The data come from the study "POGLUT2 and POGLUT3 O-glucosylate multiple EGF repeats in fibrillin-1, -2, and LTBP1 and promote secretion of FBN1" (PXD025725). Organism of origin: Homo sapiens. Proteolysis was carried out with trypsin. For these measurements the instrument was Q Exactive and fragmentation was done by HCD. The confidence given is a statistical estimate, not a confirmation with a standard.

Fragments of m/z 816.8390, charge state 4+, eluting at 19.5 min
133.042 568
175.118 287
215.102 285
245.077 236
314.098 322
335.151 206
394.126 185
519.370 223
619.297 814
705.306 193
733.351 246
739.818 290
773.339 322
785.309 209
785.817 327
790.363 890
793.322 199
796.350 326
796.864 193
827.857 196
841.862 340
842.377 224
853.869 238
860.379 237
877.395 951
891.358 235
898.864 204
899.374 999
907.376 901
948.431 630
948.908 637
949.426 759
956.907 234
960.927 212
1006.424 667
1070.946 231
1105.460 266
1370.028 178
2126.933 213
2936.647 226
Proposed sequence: unknown
Observed mass: 3263.327 Da